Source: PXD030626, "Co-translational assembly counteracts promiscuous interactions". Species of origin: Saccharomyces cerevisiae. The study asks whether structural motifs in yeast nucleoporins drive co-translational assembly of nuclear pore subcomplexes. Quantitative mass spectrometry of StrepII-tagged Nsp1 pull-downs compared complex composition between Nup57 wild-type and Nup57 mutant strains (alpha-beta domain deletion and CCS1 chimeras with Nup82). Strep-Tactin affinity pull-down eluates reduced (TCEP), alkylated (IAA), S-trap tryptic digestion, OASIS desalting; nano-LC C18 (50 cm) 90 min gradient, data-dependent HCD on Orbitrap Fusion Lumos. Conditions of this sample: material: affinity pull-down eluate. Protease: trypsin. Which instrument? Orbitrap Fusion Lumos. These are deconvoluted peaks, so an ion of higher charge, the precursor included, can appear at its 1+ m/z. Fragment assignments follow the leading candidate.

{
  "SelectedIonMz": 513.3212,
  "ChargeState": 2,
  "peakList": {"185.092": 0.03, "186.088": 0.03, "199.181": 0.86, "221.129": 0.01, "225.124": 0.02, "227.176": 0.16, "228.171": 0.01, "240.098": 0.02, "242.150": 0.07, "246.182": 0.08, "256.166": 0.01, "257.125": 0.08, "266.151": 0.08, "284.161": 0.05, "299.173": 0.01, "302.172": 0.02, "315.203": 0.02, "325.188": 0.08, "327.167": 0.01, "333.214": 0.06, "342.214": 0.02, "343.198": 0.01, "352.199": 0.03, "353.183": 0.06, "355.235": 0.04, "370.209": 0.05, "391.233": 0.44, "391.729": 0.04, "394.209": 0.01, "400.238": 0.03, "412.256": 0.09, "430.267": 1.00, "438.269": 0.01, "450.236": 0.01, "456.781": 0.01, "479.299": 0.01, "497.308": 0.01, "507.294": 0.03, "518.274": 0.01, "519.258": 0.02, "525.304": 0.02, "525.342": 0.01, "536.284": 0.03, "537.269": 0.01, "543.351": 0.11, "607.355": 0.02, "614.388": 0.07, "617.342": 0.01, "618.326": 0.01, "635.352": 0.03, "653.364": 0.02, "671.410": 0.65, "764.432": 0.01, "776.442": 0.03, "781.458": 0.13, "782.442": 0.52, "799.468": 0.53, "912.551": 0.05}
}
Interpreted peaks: y2 = 246.18, y3 = 333.21, y4 = 430.27, y5 = 543.35, y6 = 614.39, y7 = 671.41, y8 = 799.47, y8^2+ = 400.24, y9 = 912.55, y9^2+ = 456.78, b2 = 227.18, b3 = 355.24, b4 = 412.26, y2-H2O = 228.17, y3-H2O = 315.20, y5-H2O = 525.34, y8-H2O = 781.46, y8-NH3 = 782.44, y8-H2O^2+ = 391.23, y8-NH3^2+ = 391.73, a2 = 199.18, int PS = 185.09, int QG = 186.09, int IQ = 242.15, int QGA = 257.13, int PSV-H2O = 266.15, int PSV = 284.16, int IQG = 299.17, int IQGA = 370.21
Suggested sequence: LIQGALPSVK (firm)
Chemical formula: C47H84N12O13 | Calculated mass: 1024.6281 Da | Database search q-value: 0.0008 | Residues whose order the peaks leave open: V9-K10